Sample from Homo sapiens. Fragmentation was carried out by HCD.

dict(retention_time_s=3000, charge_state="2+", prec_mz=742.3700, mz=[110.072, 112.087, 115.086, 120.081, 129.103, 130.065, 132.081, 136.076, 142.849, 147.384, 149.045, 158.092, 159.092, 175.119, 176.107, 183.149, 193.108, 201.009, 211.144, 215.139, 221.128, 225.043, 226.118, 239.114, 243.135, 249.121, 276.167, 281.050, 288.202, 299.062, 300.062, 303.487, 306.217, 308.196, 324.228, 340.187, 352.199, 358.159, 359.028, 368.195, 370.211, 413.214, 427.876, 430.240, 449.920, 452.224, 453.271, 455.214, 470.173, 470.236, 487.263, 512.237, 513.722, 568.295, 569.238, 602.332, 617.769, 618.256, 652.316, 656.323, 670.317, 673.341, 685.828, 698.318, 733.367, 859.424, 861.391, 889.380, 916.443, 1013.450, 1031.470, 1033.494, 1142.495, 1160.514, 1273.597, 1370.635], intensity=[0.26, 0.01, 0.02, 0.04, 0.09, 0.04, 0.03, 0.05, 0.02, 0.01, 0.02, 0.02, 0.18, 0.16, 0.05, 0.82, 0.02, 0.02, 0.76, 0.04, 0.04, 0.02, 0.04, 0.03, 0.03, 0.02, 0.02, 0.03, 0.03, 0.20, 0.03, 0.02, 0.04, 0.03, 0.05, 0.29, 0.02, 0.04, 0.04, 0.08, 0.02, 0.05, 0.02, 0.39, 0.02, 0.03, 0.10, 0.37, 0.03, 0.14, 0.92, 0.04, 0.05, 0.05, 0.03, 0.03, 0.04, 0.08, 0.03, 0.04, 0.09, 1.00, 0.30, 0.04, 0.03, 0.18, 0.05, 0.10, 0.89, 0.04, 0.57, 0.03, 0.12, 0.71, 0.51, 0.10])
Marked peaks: 175.119 y1 +R | 276.167 y2 +T | 430.240 y4 +PG | 487.263 y5 +G | 673.341 y6 +W | 859.424 y7 +W | 916.443 y8 +G | 1031.470 y9 +D | 1160.514 y10 +E | 1273.597 y11 +L | 685.828 y12^2 +P | 211.144 b2 +LP | 324.228 b3 +L | 453.271 b4 +E | 568.295 b5 +D | 158.092 y1-NH3 | 413.214 y4-NH3 | 470.236 y5-NH3 | 1013.450 y9-H2O | 1142.495 y10-H2O | 306.217 b3-H2O | 183.149 a2 | 733.367 prec-H2O^2 | 215.139 int(LE-CO) | 243.135 int(LE) | 340.187 int(PLE) | 358.159 int(LED) | 455.214 int(PLED) | 512.237 int(PLEDG) | 698.318 int(PLEDGW) | 112.087 imm(R-NH3) | 159.092 imm(W)
Best hit: LPLEDGWWGPGTR
Est. probability: 0.99
Runners-up: none found
PTMs: none | Theoretical neutral mass: 1482.7256 Da | Precursor error: -0.1 ppm | Protein's organism: Homo sapiens | Observed mass: 1482.725 Da | Order not shown by the fragments: P10-G11